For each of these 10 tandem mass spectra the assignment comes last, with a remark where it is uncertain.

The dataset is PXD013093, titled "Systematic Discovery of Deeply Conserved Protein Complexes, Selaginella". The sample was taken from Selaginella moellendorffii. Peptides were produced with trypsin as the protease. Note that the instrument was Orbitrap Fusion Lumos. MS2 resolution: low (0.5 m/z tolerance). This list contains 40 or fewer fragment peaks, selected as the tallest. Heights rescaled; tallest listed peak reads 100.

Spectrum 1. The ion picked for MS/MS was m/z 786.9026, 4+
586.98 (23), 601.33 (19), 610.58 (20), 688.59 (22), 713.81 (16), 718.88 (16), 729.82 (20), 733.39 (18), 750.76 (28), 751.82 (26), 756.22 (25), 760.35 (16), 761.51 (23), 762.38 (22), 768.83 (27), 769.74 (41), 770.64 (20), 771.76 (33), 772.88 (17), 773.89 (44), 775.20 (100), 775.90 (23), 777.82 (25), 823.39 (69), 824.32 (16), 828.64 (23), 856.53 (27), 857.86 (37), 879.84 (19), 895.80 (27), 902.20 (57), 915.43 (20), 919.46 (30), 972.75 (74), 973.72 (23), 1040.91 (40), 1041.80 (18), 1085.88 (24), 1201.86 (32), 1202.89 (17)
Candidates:
- RQNVHTNGPVLDDVVLADPEISEAIADEK [fairly confident, 90%]
Fragment assignments:
586.98 23 b16^3+
601.33 19 y11^2+
610.58 20 b17^3+
688.59 22 ?
713.81 16 ?
718.88 16 ?
729.82 20 ?
733.39 18 ?
750.76 28 y14^2+
751.82 26 ?
756.22 25 ?
760.35 16 ?
761.51 23 ?
762.38 22 ?
768.83 27 ?
769.74 41 ?
770.64 20 ?
771.76 33 ?
772.88 17 ?
773.89 44 b14^2+
775.20 100 y7
775.90 23 ?
777.82 25 ?
823.39 69 b15^2+
824.32 16 ?
828.64 23 ?
856.53 27 ?
857.86 37 b24^3+
879.84 19 b16^2+
895.80 27 ?
902.20 57 ?
915.43 20 b17^2+
919.46 30 ?
972.75 74 b18^2+
973.72 23 ?
1040.91 40 ?
1041.80 18 ?
1085.88 24 b20^2+
1201.86 32 y11
1202.89 17 y11 13C

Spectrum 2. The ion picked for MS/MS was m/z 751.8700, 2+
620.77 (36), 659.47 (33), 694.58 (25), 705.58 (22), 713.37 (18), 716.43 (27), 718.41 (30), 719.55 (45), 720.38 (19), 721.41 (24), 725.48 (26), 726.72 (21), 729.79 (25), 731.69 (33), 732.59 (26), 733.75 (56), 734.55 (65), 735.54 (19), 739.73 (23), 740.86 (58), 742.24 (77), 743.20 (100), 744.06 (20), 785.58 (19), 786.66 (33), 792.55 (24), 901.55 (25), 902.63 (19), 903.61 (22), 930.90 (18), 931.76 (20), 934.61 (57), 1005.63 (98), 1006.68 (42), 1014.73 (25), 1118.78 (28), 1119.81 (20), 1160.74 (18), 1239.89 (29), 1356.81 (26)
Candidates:
- GQAQLANDTAEAWK [fairly confident, 90%]
Fragment assignments:
620.77 36 ?
659.47 33 y12^2+
694.58 25 ?
705.58 22 y6
713.37 18 ?
716.43 27 ?
718.41 30 ?
719.55 45 ?
720.38 19 ?
721.41 24 ?
725.48 26 ?
726.72 21 ?
729.79 25 ?
731.69 33 ?
732.59 26 ?
733.75 56 ?
734.55 65 ?
735.54 19 ?
739.73 23 ?
740.86 58 ?
742.24 77 ?
743.20 100 parent-H2O^2+
744.06 20 ?
785.58 19 ?
786.66 33 ?
792.55 24 ?
901.55 25 ?
902.63 19 ?
903.61 22 ?
930.90 18 ?
931.76 20 ?
934.61 57 y8
1005.63 98 y9
1006.68 42 y9 13C
1014.73 25 ?
1118.78 28 y10
1119.81 20 y10 13C
1160.74 18 ?
1239.89 29 ?
1356.81 26 b13

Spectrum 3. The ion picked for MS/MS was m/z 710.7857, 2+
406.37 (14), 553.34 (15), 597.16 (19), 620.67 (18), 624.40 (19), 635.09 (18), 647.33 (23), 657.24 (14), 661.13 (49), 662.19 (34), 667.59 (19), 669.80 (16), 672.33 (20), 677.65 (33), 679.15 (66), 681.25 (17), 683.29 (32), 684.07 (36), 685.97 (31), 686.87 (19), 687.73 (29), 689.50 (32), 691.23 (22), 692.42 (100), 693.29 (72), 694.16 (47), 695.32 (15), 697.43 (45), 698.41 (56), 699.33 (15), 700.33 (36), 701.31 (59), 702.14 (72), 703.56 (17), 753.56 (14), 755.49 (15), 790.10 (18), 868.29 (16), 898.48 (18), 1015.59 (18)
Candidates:
- M(ox)EEDM(ox)EAFTSAK [fairly confident, 90%]
Fragment assignments:
406.37 14 y4
553.34 15 y5
597.16 19 ?
620.67 18 ?
624.40 19 y6
635.09 18 ?
647.33 23 ?
657.24 14 ?
661.13 49 ?
662.19 34 ?
667.59 19 ?
669.80 16 ?
672.33 20 ?
677.65 33 ?
679.15 66 ?
681.25 17 ?
683.29 32 ?
684.07 36 ?
685.97 31 ?
686.87 19 ?
687.73 29 ?
689.50 32 ?
691.23 22 ?
692.42 100 ?
693.29 72 ?
694.16 47 ?
695.32 15 ?
697.43 45 ?
698.41 56 ?
699.33 15 ?
700.33 36 ?
701.31 59 ?
702.14 72 parent-H2O^2+
703.56 17 ?
753.56 14 y7
755.49 15 ?
790.10 18 ?
868.29 16 b7
898.48 18 ?
1015.59 18 y9

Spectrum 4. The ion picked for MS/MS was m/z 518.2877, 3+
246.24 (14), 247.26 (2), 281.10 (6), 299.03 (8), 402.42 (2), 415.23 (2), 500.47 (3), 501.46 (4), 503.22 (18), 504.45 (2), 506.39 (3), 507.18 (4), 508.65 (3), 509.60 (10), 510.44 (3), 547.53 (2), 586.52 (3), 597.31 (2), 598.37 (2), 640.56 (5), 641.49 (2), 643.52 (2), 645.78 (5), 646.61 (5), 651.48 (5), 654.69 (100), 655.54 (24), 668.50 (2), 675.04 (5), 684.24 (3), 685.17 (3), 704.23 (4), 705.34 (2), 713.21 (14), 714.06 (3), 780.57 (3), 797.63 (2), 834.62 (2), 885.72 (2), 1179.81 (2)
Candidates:
- KWQSLIEAHVDVK [confident, 99%]
Fragment assignments:
246.24 14 y2
247.26 2 ?
281.10 6 ?
299.03 8 y5^2+
402.42 2 ?
415.23 2 ?
500.47 3 ?
501.46 4 ?
503.22 18 y9-H2O^2+
504.45 2 ?
506.39 3 ?
507.18 4 ?
508.65 3 ?
509.60 10 ?
510.44 3 ?
547.53 2 ?
586.52 3 ?
597.31 2 y5
598.37 2 ?
640.56 5 ?
641.49 2 ?
643.52 2 b5
645.78 5 ?
646.61 5 ?
651.48 5 ?
654.69 100 b11^2+
655.54 24 ?
668.50 2 y6
675.04 5 ?
684.24 3 ?
685.17 3 ?
704.23 4 ?
705.34 2 ?
713.21 14 y12^2+
714.06 3 ?
780.57 3 ?
797.63 2 ?
834.62 2 ?
885.72 2 ?
1179.81 2 ?

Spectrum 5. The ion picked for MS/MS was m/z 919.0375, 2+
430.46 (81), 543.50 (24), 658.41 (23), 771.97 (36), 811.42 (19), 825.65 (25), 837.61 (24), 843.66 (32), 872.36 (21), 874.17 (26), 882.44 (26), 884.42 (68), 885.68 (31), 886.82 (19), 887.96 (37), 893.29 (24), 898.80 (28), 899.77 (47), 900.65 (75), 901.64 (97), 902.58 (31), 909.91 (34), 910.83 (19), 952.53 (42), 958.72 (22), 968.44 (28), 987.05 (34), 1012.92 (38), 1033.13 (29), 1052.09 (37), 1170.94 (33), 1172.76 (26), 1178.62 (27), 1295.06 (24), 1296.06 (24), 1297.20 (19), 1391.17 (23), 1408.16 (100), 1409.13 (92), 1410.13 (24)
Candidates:
- AIVDSILILINEIPDAK [fairly confident, 90%]
Fragment assignments:
430.46 81 y4
543.50 24 y5
658.41 23 ?
771.97 36 ?
811.42 19 ?
825.65 25 b8
837.61 24 ?
843.66 32 ?
872.36 21 ?
874.17 26 ?
882.44 26 ?
884.42 68 ?
885.68 31 ?
886.82 19 ?
887.96 37 ?
893.29 24 ?
898.80 28 ?
899.77 47 y8
900.65 75 ?
901.64 97 ?
902.58 31 ?
909.91 34 parent-H2O^2+
910.83 19 ?
952.53 42 ?
958.72 22 ?
968.44 28 ?
987.05 34 ?
1012.92 38 y9
1033.13 29 ?
1052.09 37 b10
1170.94 33 ?
1172.76 26 ?
1178.62 27 ?
1295.06 24 b12
1296.06 24 b12 13C
1297.20 19 ?
1391.17 23 b13-NH3
1408.16 100 b13
1409.13 92 b13 13C
1410.13 24 ?

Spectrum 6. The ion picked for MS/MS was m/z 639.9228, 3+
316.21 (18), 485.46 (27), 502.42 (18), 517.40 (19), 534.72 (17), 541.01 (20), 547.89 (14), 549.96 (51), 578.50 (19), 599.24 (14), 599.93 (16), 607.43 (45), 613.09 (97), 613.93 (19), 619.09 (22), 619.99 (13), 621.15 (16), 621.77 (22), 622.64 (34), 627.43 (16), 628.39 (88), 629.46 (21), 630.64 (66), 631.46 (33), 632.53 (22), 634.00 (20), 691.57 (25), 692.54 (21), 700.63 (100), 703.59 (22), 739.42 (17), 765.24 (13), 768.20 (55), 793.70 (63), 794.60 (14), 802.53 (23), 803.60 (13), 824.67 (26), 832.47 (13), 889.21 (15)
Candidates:
- QGM(ox)GEEGDEHEADDGLGR [confident, 99%]
Fragment assignments:
316.21 18 ?
485.46 27 y9^2+
502.42 18 b5-NH3
517.40 19 y5
534.72 17 ?
541.01 20 ?
547.89 14 ?
549.96 51 y10^2+
578.50 19 ?
599.24 14 ?
599.93 16 ?
607.43 45 y11^2+
613.09 97 ?
613.93 19 ?
619.09 22 ?
619.99 13 ?
621.15 16 ?
621.77 22 ?
622.64 34 ?
627.43 16 ?
628.39 88 ?
629.46 21 ?
630.64 66 ?
631.46 33 ?
632.53 22 ?
634.00 20 ?
691.57 25 ?
692.54 21 ?
700.63 100 y13^2+
703.59 22 y7
739.42 17 ?
765.24 13 y14^2+
768.20 55 ?
793.70 63 y15^2+
794.60 14 ?
802.53 23 b8-H2O
803.60 13 b8-H2O 13C
824.67 26 ?
832.47 13 y8
889.21 15 ?

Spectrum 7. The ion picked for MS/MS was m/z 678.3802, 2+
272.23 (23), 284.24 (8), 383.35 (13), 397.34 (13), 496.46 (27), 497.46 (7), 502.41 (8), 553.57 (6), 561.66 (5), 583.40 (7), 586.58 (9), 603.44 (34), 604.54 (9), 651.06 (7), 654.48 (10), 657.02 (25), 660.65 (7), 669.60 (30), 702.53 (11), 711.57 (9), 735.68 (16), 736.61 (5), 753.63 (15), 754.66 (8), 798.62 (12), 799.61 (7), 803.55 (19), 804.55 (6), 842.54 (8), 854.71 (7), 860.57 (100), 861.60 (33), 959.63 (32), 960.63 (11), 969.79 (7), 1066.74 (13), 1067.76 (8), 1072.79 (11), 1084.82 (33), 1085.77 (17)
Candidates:
- IAVLVGTVTDDPR [confident, 99%]
Fragment assignments:
272.23 23 y2
284.24 8 b3
383.35 13 ?
397.34 13 b4
496.46 27 b5
497.46 7 b5 13C
502.41 8 y4
553.57 6 b6
561.66 5 ?
583.40 7 ?
586.58 9 y11^2+
603.44 34 y5
604.54 9 y5 13C
651.06 7 ?
654.48 10 b7
657.02 25 ?
660.65 7 ?
669.60 30 parent-H2O^2+
702.53 11 y6
711.57 9 ?
735.68 16 b8-H2O
736.61 5 b8-H2O 13C
753.63 15 b8
754.66 8 b8 13C
798.62 12 ?
799.61 7 ?
803.55 19 y7
804.55 6 y7 13C
842.54 8 y8-H2O
854.71 7 b9
860.57 100 y8
861.60 33 y8 13C
959.63 32 y9
960.63 11 y9 13C
969.79 7 b10
1066.74 13 b11-H2O
1067.76 8 ?
1072.79 11 y10
1084.82 33 b11
1085.77 17 b11 13C

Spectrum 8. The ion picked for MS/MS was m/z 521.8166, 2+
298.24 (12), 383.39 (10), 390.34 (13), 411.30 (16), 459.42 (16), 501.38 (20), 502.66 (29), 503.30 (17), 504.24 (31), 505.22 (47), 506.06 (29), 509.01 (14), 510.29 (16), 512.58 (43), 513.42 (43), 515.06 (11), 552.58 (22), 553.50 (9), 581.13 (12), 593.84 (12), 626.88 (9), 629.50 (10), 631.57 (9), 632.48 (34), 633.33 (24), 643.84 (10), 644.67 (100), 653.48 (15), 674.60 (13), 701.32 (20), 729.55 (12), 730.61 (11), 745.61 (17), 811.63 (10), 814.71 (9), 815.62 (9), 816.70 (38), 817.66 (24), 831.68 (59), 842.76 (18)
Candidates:
- LIALLEASGR [confident, 99%]
Fragment assignments:
298.24 12 b3
383.39 10 a4
390.34 13 y4
411.30 16 b4
459.42 16 ?
501.38 20 y5-H2O
502.66 29 ?
503.30 17 ?
504.24 31 ?
505.22 47 ?
506.06 29 ?
509.01 14 ?
510.29 16 ?
512.58 43 parent-H2O^2+
513.42 43 ?
515.06 11 ?
552.58 22 ?
553.50 9 ?
581.13 12 ?
593.84 12 ?
626.88 9 ?
629.50 10 ?
631.57 9 ?
632.48 34 y6
633.33 24 ?
643.84 10 ?
644.67 100 ?
653.48 15 b6
674.60 13 ?
701.32 20 ?
729.55 12 ?
730.61 11 ?
745.61 17 y7
811.63 10 b8
814.71 9 ?
815.62 9 ?
816.70 38 y8
817.66 24 y8 13C
831.68 59 ?
842.76 18 ?

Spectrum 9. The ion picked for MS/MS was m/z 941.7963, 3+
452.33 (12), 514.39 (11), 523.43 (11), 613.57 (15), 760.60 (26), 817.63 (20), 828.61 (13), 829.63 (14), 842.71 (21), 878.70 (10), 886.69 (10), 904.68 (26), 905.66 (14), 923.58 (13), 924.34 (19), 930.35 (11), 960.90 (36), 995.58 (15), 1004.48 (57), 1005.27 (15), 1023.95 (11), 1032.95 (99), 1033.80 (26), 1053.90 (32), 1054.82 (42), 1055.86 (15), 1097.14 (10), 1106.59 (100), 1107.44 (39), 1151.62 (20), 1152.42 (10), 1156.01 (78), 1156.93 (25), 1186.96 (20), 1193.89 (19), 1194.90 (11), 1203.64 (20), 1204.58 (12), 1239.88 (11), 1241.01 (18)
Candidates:
- AAEEIVFGSPEVTTGAASDLQQVASM(ox)AK [fairly confident, 90%]
Fragment assignments:
452.33 12 y4
514.39 11 b5
523.43 11 y5
613.57 15 b6
760.60 26 b7
817.63 20 b8
828.61 13 ?
829.63 14 ?
842.71 21 ?
878.70 10 y8
886.69 10 b9-H2O
904.68 26 b9
905.66 14 b9 13C
923.58 13 ?
924.34 19 ?
930.35 11 ?
960.90 36 y19^2+
995.58 15 ?
1004.48 57 y20^2+
1005.27 15 ?
1023.95 11 ?
1032.95 99 y21^2+
1033.80 26 ?
1053.90 32 ?
1054.82 42 ?
1055.86 15 ?
1097.14 10 ?
1106.59 100 ?
1107.44 39 ?
1151.62 20 ?
1152.42 10 ?
1156.01 78 y23^2+
1156.93 25 ?
1186.96 20 b24^2+
1193.89 19 y11
1194.90 11 y11 13C
1203.64 20 ?
1204.58 12 ?
1239.88 11 ?
1241.01 18 ?

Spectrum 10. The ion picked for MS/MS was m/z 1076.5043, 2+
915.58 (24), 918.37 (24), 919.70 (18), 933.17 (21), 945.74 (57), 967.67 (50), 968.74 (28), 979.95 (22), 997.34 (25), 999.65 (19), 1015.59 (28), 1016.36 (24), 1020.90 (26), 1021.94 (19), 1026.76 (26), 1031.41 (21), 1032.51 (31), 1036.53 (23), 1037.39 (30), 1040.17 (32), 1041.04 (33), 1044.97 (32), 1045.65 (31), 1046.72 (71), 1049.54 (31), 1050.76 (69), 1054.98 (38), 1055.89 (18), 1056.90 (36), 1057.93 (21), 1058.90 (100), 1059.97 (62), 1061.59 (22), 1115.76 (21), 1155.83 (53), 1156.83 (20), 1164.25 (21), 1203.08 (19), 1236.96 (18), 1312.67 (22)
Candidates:
- YVLGGSFSSVSTPDSTQYEK [tentative, 60%]
Fragment assignments:
915.58 24 ?
918.37 24 ?
919.70 18 ?
933.17 21 ?
945.74 57 y18^2+
967.67 50 y8
968.74 28 y8 13C
979.95 22 ?
997.34 25 ?
999.65 19 ?
1015.59 28 ?
1016.36 24 ?
1020.90 26 ?
1021.94 19 ?
1026.76 26 ?
1031.41 21 ?
1032.51 31 ?
1036.53 23 ?
1037.39 30 ?
1040.17 32 ?
1041.04 33 ?
1044.97 32 ?
1045.65 31 ?
1046.72 71 ?
1049.54 31 ?
1050.76 69 ?
1054.98 38 ?
1055.89 18 ?
1056.90 36 ?
1057.93 21 ?
1058.90 100 ?
1059.97 62 ?
1061.59 22 ?
1115.76 21 ?
1155.83 53 y10
1156.83 20 y10 13C
1164.25 21 ?
1203.08 19 ?
1236.96 18 ?
1312.67 22 ?